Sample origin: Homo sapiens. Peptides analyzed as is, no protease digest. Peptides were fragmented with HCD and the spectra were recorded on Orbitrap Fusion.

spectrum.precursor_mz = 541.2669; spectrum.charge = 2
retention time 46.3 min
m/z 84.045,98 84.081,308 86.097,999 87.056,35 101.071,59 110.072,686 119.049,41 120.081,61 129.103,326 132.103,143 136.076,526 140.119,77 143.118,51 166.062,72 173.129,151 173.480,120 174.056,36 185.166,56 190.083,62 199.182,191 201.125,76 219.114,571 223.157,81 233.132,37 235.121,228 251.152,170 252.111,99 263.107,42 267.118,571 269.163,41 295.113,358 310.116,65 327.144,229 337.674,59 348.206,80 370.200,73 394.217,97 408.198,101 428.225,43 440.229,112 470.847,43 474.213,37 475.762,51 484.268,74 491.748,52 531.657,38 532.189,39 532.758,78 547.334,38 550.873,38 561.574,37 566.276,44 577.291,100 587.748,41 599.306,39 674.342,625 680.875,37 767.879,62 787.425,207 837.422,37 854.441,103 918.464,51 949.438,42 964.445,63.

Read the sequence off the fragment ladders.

In neutral form, the 2+ precursor at m/z 541.2669 has a mass of 1080.519 Da.

y-ion series, C-terminus onward, starting at 19.018 (water plus a proton):
y2 190.083: +171.065 = a gap that may be G + N (this step gives no order)
y3 327.144: +137.061 = H
y4 440.229: +113.085 = L/I
y5 577.291: +137.062 = H
y6 674.342: +97.051 = P
y7 787.425: +113.083 = L/I
y8 918.464: +131.039 = M
MH+ exceeds the last y ion by 163.06, corresponding to Y

Starting from a proton (1.007), the b series reads from the N-terminus:
b2 295.113: +294.106 = a gap that may be F + M(+15.99), or M + Y (this step gives no order)
b3 408.198: +113.085 = L/I

That gives YMLPHLH(171.065 Da); these steps do not settle the rest. Each L may be isoleucine.

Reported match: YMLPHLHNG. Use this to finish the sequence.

NG weighs 171.064, for the gap of 171.065.
Its calculated mass is 1080.517 Da, and the precursor gives 1080.519.

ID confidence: confident, 99%
Fragment ions: 190.08: y2, 327.14: y3, 440.23: y4, 577.29: y5, 674.34: y6, 337.67: y6^2, 787.43: y7, 394.22: y7^2, 918.46: y8, 295.11: b2, 408.20: b3, 310.12: y3-NH3, 267.12: a2, 532.76: parent-NH3^2, 223.16: HL-CO internal, 235.12: PH internal, 251.15: HL internal, 252.11: HN internal, 348.21: LPH internal, 599.31: PHLHN internal, 86.10: immonium L/I, 87.06: immonium N, 110.07: immonium H, 136.08: immonium Y